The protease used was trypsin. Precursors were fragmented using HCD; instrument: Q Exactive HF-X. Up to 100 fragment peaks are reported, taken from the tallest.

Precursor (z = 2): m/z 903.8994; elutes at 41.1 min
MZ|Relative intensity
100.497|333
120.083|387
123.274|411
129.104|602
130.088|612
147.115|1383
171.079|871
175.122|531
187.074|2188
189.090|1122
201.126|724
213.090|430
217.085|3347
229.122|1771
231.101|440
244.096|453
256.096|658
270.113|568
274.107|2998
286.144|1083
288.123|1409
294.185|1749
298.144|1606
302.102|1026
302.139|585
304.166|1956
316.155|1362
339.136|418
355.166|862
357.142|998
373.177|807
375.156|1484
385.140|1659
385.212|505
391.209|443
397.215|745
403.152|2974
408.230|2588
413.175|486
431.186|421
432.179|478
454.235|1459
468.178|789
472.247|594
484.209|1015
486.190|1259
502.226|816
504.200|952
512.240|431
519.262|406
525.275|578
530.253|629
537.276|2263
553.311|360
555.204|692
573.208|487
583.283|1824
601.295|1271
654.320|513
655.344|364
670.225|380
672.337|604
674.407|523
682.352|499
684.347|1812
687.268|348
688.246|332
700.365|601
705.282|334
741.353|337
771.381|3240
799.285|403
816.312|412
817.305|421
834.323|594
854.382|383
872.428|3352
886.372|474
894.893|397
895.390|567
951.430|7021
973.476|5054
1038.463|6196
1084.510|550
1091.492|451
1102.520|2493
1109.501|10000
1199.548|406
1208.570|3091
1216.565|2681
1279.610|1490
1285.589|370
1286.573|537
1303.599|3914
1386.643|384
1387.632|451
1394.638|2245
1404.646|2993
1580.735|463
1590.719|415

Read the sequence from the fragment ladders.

The precursor at m/z 903.8994 with charge 2+ has a neutral mass of 1805.784 Da.

The y ladder begins at 19.018 (water plus a proton) and is read from the C-terminus:
y1 147.115: +128.097 = K
y2 294.185: +147.070 = F
y3 408.230: +114.045 = N
y4 537.276: +129.046 = E
y5 684.347: +147.071 = F
y6 771.381: +87.034 = S
y7 872.428: +101.047 = T
y8 973.476: +101.048 = T
y9 1102.520: +129.044 = E
y10 1216.565: +114.045 = N
y11 1303.599: +87.034 = S
y12 1404.646: +101.047 = T
y? 1590.719: +186.073 = a gap consistent with W, or A + D, or E + G
Difference between MH+ and the last y ion: 216.07 = a gap consistent with D + T, or E + S

b series from the N-terminal end, starting value H+ (1.007):
b2 217.085: +216.078 = a gap consistent with D + T, or E + S
b3 274.107: +57.022 = G
b4 403.152: +129.045 = E
b5 504.200: +101.048 = T
b7 705.282: +201.082 = a gap consistent with N + S
b8 834.323: +129.041 = E

These steps get as far as [216.078 Da]GETSNETTSFENFK, leaving the gaps open.

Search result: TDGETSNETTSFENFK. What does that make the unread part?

216.078 = TD (calculated 216.075)
Total: 1805.759 Da calculated, 1805.784 Da from the precursor.

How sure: near certain, 99%
Fragment assignments: y8 (973.476) | y11 (1303.599) | y7 (872.428) | b2 (217.085) | y6 (771.381) | b3 (274.107) | y12 (1404.646) | b4 (403.152) | y10 (1216.565) | y3 (408.230) | y9 (1102.520) | y4 (537.276) | int. GE (187.074) | y5 (684.347) | y2 (294.185) | b4-H2O (385.140) | a4 (375.156) | int. GET (288.123) | y1 (147.115) | b5-H2O (486.190) | a2 (189.090) | int. DGE (302.102) | b5 (504.200) | b3-H2O (256.096) | y1-NH3 (130.088) | y1-H2O (129.104) | b8 (834.323) | int. GET-H2O (270.113) | parent-NH3^2+ (895.390) | y9-H2O (1084.510) | y11-NH3 (1286.573) | int. ETSN (432.179) | int. NE (244.096) | y12-NH3 (1387.632) | int. ET (231.101) | int. ET-H2O (213.090) | y14 (1590.719) | b8-H2O (816.312) | y4-H2O (519.262) | y10-NH3 (1199.548) | parent-H2O^2+ (894.893) | Imm-F (120.083) | y12-H2O (1386.643) | y11-H2O (1285.589) | b7-H2O (687.268) | b7 (705.282) | b7-NH3 (688.246)